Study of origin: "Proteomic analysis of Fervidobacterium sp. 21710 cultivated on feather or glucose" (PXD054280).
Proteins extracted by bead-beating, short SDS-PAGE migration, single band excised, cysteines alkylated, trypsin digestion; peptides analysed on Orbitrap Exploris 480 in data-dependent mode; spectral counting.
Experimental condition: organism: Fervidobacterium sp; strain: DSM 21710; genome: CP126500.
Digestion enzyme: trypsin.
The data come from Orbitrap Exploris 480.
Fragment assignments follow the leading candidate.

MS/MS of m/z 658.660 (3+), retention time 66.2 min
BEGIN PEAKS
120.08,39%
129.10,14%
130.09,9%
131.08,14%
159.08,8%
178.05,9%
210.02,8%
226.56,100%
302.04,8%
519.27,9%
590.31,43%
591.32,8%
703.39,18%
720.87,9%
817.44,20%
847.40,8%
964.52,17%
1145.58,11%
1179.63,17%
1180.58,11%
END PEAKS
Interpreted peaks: 519.27 is y4+ | 590.31 is y5+ +A | 703.39 is y6+ +I | 817.44 is y7+ +N | 964.52 is y8+ +F | 159.08 is b2+ +GT | 129.10 is y1-H2O+ | 130.09 is y1-NH3+ | 131.08 is a2+ | 120.08 is F immonium
Call: GTTQM(+15.99)FLSQFNIADKEK
Posterior probability: 90%
Alternatives: -
Modified residues: oxidation on M5
Formula: C86H136N22O29S
Theoretical neutral mass: 1972.9564 Da
Share of listed intensity explained: 50%
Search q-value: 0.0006
Measured neutral mass: 1972.958 Da
Residues the ladder does not order: G1-T2, T3-Q9, D14-K17